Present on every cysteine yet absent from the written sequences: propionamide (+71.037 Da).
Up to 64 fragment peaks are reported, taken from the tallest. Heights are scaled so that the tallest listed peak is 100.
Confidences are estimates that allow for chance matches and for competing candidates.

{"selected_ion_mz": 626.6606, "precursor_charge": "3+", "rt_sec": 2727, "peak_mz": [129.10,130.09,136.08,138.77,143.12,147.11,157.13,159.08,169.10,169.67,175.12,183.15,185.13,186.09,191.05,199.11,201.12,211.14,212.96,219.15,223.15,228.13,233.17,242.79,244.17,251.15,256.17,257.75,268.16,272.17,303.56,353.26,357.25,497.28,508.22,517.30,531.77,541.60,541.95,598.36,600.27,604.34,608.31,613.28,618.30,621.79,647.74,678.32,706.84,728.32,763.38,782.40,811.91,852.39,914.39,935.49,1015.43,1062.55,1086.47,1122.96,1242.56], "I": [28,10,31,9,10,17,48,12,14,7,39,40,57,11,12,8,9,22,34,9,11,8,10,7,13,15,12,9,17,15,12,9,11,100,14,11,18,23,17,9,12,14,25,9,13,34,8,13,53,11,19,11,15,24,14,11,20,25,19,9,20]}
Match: ALAPLGIGVATGEQCHNR (0.99)
Modified residues: only the fixed ones; Matched intensity: 40%; Bond coverage: 12 of 17; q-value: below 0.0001; Stretches of unproven order: A1-L2, G8-V9, G12-E13, C15-N17
What each peak is:
175.12 y1
600.27 y4
728.32 y5
914.39 y7
1015.43 y8
508.22 y8++
1086.47 y9
1242.56 y11
621.79 y11++
678.32 y12++
706.84 y13++
763.38 y14++
811.91 y15++
541.60 y15+++
185.13 b2
256.17 b3
613.28 y11-NH3++
157.13 a2
228.13 GIG internal
268.16 PLG internal

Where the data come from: The sample was prepared from Bos taurus. Digested with trypsin. The data come from Q Exactive HF.